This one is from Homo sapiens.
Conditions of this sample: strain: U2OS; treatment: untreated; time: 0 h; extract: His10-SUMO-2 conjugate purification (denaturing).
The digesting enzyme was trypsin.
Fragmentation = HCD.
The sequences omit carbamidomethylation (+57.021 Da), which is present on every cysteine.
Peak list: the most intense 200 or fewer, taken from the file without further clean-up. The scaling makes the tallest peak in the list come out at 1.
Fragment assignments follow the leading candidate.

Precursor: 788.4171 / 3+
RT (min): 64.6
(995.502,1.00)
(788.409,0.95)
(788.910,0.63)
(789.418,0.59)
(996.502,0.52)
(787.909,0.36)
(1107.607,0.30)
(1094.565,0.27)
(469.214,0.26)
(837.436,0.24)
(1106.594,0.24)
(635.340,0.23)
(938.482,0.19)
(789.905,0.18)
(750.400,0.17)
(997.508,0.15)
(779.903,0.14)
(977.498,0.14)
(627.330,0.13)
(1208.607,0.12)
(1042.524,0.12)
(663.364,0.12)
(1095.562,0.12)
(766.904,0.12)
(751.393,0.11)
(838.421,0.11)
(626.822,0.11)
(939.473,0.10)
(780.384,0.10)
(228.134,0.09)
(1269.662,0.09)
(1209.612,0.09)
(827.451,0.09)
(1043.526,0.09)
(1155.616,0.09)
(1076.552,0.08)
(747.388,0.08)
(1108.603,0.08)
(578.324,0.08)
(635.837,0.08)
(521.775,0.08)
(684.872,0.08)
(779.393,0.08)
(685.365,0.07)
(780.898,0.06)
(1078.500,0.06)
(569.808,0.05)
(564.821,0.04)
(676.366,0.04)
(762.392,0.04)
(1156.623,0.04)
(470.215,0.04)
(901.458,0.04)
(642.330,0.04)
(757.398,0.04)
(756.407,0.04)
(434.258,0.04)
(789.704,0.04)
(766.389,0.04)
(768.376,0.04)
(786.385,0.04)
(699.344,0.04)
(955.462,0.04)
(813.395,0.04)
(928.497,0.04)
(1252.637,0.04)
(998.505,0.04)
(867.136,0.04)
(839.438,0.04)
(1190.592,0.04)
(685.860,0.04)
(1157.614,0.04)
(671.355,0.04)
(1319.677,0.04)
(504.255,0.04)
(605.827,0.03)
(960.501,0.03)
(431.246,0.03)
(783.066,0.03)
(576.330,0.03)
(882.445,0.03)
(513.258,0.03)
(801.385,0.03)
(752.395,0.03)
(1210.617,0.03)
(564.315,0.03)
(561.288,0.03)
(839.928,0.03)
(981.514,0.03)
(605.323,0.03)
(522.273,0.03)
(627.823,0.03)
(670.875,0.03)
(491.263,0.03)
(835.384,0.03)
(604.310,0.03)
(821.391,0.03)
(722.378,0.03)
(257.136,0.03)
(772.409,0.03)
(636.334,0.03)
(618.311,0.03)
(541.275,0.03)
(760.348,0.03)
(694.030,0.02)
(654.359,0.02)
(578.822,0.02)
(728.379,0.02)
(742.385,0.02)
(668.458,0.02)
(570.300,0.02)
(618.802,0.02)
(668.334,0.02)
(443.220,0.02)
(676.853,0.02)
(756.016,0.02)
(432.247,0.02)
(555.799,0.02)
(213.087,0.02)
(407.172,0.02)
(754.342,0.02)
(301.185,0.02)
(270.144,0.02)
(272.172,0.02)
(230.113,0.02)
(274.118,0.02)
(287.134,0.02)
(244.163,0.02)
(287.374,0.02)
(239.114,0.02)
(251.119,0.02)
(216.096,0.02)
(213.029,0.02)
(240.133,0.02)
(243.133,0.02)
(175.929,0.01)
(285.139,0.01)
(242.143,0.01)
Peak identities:
* 434.258 = y4
* 576.330 = y6 +AA
* 663.364 = y7 +S
* 750.400 = y8 +S
* 837.436 = y9 +S
* 938.482 = y10 +T
* 995.502 = y11 +G
* 1094.565 = y12 +V
* 1208.607 = y13 +N
* 756.407 = b5
* 827.451 = b6 +A
* 928.497 = b7 +T
* 1042.524 = b8 +N
* 521.775 = b8^2
* 1155.616 = b9 +L
* 578.324 = b9^2
* 1269.662 = b10 +N
* 635.340 = b10^2
* 684.872 = b11^2 +V
* 977.498 = y11-H2O
* 1076.552 = y12-H2O
* 1190.592 = y13-H2O
* 513.258 = b8-NH3^2
* 569.808 = b9-NH3^2
* 1252.637 = b10-NH3
* 626.822 = b10-NH3^2
* 676.366 = b11-NH3^2
* 788.409 = precursor^3
* 216.096 = int. TN
* 228.134 = int. NL
* 230.113 = int. SAA
* 243.133 = int. EL
* 287.134 = int. ATN
* 443.220 = int. TNLN
* 522.273 = b8^2 M+1
* 578.822 = b9^2 M+1
* 627.330 = b10-NH3^2 M+1
* 635.837 = b10^2 M+1
* 636.334 = b10^2 M+2
* 996.502 = y11 M+1
* 997.508 = y11 M+2
* 998.505 = y11 M+3
* 1043.526 = b8 M+1
* 1095.562 = y12 M+1
* 1156.623 = b9 M+1
* 1209.612 = y13 M+1
* 1210.617 = y13 M+2
First choice: [+43.0058]-KWRELATNLNVGTSSSAASSLK
Posterior probability: 0.99
Could also be: none close
Modified residues: carbamylation on the N-terminus; Mass error: +2.3 ppm; Measured neutral mass: 2362.229 Da; Residues whose order the peaks leave open: K1-L5, S19-K22